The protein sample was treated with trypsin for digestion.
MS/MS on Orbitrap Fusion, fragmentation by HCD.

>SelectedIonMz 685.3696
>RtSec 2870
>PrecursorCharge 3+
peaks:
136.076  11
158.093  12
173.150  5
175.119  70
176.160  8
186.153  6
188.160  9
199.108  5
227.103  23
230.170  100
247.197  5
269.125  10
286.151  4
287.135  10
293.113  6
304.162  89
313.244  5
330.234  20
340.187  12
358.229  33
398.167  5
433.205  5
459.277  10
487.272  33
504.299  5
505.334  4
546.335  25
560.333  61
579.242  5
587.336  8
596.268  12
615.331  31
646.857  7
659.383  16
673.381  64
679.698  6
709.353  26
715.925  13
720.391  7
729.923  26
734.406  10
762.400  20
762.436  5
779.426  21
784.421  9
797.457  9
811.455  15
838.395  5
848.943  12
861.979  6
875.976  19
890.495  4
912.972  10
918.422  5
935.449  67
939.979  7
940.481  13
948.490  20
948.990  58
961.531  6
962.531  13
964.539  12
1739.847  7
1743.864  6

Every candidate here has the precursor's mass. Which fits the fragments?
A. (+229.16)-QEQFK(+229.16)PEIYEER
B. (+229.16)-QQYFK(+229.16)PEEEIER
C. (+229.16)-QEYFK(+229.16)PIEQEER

A, peptide (+229.16)-QEQFK(+229.16)PEIYEER. b and y ion matches: 20 for A, 6 for B and 10 for C.

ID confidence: confident, 99%
Peak assignments:
136.076 Imm-Y
158.093 y(1)-17
175.119 y(1)
199.108 int(PE-28)
227.103 int(PE)
230.170 intact tag
286.151 y(2)-18
287.135 y(2)-17
293.113 int(YE)
304.162 y(2)
330.234 a(1)
340.187 int(PEI)
358.229 b(1)
433.205 y(3)
459.277 a(2)
487.272 b(2)
505.334 int(FK(+229.16))
560.333 b(5)(2+)
579.242 y(4)-17
587.336 a(3)
596.268 y(4)
615.331 b(3)
646.857 y(8)(2+)
673.381 b(7)(2+)
679.698 p-17(3+)
709.353 y(5)
720.391 y(9)(2+)
729.923 b(8)(2+)
734.406 a(4)
762.400 b(4)
762.436 int(EQFK(+229.16))
784.421 y(10)(2+)
811.455 b(9)(2+)
838.395 y(6)
848.943 y(11)(2+)
875.976 b(10)(2+)
918.422 y(7)-17
935.449 y(7)